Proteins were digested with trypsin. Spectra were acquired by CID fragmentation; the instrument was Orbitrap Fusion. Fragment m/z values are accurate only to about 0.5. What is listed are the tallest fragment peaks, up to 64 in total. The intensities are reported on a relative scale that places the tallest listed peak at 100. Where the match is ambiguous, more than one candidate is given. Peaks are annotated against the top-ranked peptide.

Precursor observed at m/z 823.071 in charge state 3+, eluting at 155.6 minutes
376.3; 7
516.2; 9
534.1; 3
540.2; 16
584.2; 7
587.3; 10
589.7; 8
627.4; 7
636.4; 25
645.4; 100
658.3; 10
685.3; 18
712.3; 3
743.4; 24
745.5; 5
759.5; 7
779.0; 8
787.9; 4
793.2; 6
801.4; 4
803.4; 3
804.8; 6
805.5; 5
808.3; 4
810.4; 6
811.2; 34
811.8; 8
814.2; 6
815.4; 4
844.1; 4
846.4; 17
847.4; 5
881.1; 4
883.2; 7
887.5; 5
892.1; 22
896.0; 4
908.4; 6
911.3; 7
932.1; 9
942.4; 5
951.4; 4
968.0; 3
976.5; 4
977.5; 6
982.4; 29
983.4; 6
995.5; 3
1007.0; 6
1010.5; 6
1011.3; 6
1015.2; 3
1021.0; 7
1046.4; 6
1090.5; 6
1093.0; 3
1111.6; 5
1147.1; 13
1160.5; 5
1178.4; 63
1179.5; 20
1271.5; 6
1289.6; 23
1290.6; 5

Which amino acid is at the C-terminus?
R, that is, arginine.

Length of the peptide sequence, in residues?
Peptide length = 23 residues.

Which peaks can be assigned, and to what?
mz,ion
516.2,y4
587.3,y5 +A
658.3,y6 +A
759.5,y7 +T
846.4,y8 +S
977.5,y9 +M
1289.6,y12 +PTN
645.4,y12++
743.4,y14++ +PV
779.0,y15++ +A
892.1,y17++ +PE
942.4,y18++ +T
1007.0,y19++ +E
584.2,b5
685.3,b6 +T
911.3,b8 +PE
982.4,b9 +A
540.2,b10++ +P
1178.4,b11 +V
589.7,b11++
811.2,b15++
976.5,b19++
1090.5,b21++ +DL
1147.1,b22++ +L
636.4,y12-H2O++
1160.5,b11-H2O
932.1,b18-H2O++
847.4,y8 iso1
983.4,b9 iso1
1179.5,b11 iso1
1290.6,y12 iso1

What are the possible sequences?
* DPLEETPEAPVPTNMSTAADLLR [high]

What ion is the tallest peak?
That peak, m/z 645.4, is y12++: the last 12 residues (PTNMSTAADLLR), charge 2+.

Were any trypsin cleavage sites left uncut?
Zero.

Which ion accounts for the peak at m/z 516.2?
Identity of m/z 516.2: y4 - the last 4 residues (DLLR), charge 1+.

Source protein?
Tensin-2 (TNS2, Q63HR2), residues 1249 to 1271.